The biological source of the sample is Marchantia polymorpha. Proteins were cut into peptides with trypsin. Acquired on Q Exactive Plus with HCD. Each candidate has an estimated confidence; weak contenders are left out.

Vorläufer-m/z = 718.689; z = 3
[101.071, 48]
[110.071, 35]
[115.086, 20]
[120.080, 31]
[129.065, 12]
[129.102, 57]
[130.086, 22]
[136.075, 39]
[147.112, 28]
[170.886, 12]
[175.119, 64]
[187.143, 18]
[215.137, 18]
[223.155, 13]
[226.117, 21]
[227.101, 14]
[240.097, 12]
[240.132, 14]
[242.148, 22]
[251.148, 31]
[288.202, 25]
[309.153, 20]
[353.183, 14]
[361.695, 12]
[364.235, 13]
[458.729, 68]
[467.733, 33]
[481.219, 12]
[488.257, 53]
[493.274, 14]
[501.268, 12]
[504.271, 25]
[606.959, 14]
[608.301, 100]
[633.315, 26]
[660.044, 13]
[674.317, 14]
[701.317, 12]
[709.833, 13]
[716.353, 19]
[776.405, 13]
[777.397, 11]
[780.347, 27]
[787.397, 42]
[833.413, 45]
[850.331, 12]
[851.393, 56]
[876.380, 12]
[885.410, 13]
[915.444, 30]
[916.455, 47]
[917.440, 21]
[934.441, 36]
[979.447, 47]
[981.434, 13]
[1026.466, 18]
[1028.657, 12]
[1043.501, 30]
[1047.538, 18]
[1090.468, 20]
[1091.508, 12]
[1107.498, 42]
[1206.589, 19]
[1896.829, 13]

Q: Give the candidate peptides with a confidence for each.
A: HLLEDPQTLQQAM(ox)ESEIR, very strong

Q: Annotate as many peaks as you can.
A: 175.119 -> y(1) | 288.202 -> y(2) | 504.271 -> y(4) | 633.315 -> y(5) | 780.347 -> y(6) | 851.393 -> y(7) | 979.447 -> y(8) | 1107.498 -> y(9) | 251.148 -> b(2) | 364.235 -> b(3) | 493.274 -> b(4) | 608.301 -> b(5) | 353.183 -> b(6)(2+) | 833.413 -> b(7) | 467.733 -> b(8)(2+) | 1047.538 -> b(9) | 915.444 -> y(8)-CH4SO | 481.219 -> y(8)-H2O(2+) | 1043.501 -> y(9)-CH4SO | 1090.468 -> y(9)-NH3 | 716.353 -> y(12)-H2O(2+) | 916.455 -> b(8)-H2O | 917.440 -> b(8)-NH3 | 458.729 -> b(8)-H2O(2+) | 223.155 -> a(2) | 187.143 -> int. TL-CO | 215.137 -> int. TL | 226.117 -> int. PQ | 242.148 -> int. LQ | 101.071 -> imm Q | 110.071 -> imm H

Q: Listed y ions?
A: y1, y2, y4, y5, y6, y7, y8 and y9.

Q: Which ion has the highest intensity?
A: Ion: b(5). m/z: 608.301. Corresponds to the first 5 residues (HLLED), charge 1+.

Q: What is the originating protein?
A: HECT-type E3 ubiquitin transferase (AXG93_3857s1340, A0A176W5Q2), residues 1709 to 1726 (shared; other genes: 1).